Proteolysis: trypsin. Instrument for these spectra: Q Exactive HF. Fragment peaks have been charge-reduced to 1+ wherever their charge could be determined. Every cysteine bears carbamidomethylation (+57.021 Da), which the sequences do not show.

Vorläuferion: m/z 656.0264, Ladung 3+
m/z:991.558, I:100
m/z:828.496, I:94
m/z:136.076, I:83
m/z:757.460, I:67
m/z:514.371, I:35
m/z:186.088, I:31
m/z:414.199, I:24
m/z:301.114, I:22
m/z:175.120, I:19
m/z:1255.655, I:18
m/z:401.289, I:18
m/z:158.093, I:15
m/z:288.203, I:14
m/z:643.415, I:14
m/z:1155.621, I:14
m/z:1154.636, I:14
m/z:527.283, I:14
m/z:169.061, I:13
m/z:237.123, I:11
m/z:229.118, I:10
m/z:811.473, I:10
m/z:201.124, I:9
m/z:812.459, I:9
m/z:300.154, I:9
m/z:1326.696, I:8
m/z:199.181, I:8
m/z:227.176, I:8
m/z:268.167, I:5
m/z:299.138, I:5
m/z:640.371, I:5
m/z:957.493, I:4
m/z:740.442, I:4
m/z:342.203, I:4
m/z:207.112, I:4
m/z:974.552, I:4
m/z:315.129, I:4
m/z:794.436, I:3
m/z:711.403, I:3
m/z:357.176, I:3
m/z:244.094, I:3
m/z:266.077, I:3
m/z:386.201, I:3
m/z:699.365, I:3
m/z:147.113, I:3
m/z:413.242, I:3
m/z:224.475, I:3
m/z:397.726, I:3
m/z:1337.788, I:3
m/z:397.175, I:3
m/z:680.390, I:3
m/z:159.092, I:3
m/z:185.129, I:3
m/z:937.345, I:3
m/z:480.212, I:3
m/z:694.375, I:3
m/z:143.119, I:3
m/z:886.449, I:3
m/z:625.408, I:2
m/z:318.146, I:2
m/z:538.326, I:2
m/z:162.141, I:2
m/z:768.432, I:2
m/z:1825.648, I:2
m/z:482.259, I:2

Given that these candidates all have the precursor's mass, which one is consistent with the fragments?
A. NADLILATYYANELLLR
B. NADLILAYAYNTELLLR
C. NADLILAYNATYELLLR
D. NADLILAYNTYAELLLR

A = NADLILATYYANELLLR.

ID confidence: high, 99%
Annotated peaks: y1 at 175.120, y2 at 288.203, y3 at 401.289, y4 at 514.371, y5 at 643.415, y6 at 757.460, y7 at 828.496, y8 at 991.558, y9 at 1154.636, y11 at 1326.696, b2 at 186.088, b3 at 301.114, b4 at 414.199, b5 at 527.283, b6 at 640.371, b7 at 711.403, b8 at 812.459, y5-H2O at 625.408, y7-NH3 at 811.473, y13-NH3 2+ at 768.432, b2-NH3 at 169.061, b4-NH3 at 397.175, b7-NH3 at 694.375, b8-H2O at 794.436, a2 at 158.093, a4 at 386.201, internal-LA at 185.129, internal-LI-CO at 199.181, internal-DL-CO at 201.124, internal-LI at 227.176, internal-DL at 229.118, internal-NE at 244.094, internal-ADL at 300.154, internal-ANE at 315.129, internal-DLI at 342.203, internal-NEL at 357.176, internal-ADLI at 413.242, immonium Y at 136.076